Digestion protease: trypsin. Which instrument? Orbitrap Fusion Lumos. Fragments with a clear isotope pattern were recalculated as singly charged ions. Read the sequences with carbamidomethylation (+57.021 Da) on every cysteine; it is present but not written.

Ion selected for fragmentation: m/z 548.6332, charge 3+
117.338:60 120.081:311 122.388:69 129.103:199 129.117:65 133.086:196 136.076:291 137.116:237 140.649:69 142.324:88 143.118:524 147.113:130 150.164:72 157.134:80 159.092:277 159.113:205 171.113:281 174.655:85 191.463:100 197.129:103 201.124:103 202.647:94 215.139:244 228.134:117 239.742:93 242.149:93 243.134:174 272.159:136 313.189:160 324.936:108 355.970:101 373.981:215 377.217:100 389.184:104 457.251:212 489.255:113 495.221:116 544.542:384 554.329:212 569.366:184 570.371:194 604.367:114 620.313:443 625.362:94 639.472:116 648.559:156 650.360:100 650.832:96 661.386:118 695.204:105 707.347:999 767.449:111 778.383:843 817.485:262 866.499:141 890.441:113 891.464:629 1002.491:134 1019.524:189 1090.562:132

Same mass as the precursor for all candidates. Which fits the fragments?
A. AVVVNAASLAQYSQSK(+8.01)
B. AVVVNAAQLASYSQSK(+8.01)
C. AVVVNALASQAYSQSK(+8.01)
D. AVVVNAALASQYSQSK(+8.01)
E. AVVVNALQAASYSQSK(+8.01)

Answer: B
Matched b and y ion counts: 7 for A, 11 for B, 5 for C, 7 for D and 8 for E.

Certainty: 99%
Explained peaks: 136.076 = imm. Y | 137.116 = y1-H2O | 143.118 = a2 | 171.113 = b2 | 242.149 = int. QL | 272.159 = int. LAS | 313.189 = int. VVN | 457.251 = y4 | 554.329 = b6 | 620.313 = y5 | 625.362 = b7 | 707.347 = y6 | 778.383 = y7 | 866.499 = b9 | 891.464 = y8 | 1002.491 = y9-NH3 | 1019.524 = y9 | 1090.562 = y10